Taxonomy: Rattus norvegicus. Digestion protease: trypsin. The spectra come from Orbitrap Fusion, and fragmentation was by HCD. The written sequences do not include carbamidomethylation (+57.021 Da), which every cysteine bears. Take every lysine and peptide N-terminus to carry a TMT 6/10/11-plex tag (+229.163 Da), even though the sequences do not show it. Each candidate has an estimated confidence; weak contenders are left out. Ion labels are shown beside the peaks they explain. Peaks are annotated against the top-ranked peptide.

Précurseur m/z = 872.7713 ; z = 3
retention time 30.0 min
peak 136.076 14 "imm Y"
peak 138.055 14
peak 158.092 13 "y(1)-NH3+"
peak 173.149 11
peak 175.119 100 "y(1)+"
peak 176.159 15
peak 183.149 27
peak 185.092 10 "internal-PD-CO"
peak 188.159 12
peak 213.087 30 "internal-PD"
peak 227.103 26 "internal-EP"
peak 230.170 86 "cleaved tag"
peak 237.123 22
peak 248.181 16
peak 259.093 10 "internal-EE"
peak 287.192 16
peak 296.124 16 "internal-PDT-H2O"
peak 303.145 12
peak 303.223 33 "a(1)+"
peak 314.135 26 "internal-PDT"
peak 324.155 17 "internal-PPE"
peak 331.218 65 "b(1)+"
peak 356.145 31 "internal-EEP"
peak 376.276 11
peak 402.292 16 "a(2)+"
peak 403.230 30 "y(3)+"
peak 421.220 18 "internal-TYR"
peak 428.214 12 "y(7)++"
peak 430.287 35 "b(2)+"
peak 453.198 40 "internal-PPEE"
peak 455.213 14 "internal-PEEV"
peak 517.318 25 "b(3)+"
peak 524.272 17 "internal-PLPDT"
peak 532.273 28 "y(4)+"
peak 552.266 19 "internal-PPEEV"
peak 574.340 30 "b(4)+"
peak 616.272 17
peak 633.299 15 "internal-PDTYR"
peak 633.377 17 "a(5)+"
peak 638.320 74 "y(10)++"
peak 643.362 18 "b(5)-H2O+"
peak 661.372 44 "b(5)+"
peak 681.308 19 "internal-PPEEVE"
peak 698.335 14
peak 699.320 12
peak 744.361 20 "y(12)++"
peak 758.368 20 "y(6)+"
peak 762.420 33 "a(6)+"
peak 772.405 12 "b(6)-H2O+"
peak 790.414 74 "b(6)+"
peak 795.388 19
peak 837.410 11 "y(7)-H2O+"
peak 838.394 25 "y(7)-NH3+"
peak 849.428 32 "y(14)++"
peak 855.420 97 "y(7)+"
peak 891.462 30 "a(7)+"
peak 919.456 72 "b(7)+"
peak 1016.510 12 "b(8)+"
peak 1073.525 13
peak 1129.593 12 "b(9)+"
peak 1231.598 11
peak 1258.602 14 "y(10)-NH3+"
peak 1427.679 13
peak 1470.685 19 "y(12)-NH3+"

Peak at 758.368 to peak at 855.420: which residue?
They sit 97.052 apart, and that matches proline (P) (residue mass 97.053).

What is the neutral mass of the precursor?
With 1.00728 as the proton mass, (m/z − 1.00728) × 3 = 2615.292 Da.

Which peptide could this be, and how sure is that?
* TVSGSEEPLPDTYRPPEEVER | 99%